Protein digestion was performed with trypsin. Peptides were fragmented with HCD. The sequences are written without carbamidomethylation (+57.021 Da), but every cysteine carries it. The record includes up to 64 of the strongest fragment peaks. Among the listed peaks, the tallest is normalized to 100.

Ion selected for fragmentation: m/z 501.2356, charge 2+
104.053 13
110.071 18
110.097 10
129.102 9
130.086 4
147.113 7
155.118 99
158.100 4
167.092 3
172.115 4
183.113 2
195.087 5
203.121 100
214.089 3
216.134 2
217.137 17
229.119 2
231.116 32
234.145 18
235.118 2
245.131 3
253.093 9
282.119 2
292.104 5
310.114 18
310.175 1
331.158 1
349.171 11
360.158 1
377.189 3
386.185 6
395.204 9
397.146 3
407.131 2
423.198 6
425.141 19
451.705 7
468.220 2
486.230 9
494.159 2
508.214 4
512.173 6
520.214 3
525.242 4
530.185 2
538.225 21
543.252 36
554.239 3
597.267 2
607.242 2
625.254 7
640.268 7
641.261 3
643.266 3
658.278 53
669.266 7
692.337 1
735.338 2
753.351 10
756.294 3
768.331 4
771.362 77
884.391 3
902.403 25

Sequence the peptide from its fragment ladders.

Precursor m/z = 501.2356, charge = 2+, neutral mass = 1000.457 Da.

y ions, from the C-terminus, starting at water plus a proton (19.018):
y1 147.113: +128.095 = K
y2 234.145: +87.032 = S
y3 349.171: +115.026 = D
y4 486.230: +137.059 = H
y5 543.252: +57.022 = G
y6 658.278: +115.026 = D
y7 771.362: +113.084 = L/I
y8 902.403: +131.041 = M
Step from the final y ion to the whole peptide (MH+): 99.06 = V

From the N-terminus, the b series, with one proton (1.007) as its origin:
b2 231.116: +230.109 = maybe E + T, or M + V; order not shown
b? 768.331: +537.215 = a stretch of undetermined residues
Delta mass, final b ion to full peptide (MH+ minus water): 215.12 = maybe K + S; order not shown

Sequence matched: VMIDGHDSK (theoretical mass 1000.465 Da). The masses do not tell L from I, so that choice is not read from the ladders.

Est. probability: 0.90
Peaks accounted for:
mz,ion
104.053,imm M
110.071,imm H
129.102,y1-H2O
130.086,y1-NH3
147.113,y1
167.092,int. GH-CO
195.087,int. GH
203.121,a2
216.134,y2-H2O
217.137,int. MI-CO
229.119,int. ID
231.116,b2
234.145,y2
245.131,int. MI
253.093,int. HD
310.114,int. DGH
331.158,y3-H2O
349.171,y3
360.158,int. MID
386.185,y7++
397.146,int. GHDS
423.198,int. IDGH
425.141,int. DGHD
451.705,y8++
468.220,y4-H2O
486.230,y4
525.242,y5-H2O
543.252,y5
640.268,y6-H2O
658.278,y6
753.351,y7-H2O
768.331,b7
771.362,y7
884.391,y8-H2O
902.403,y8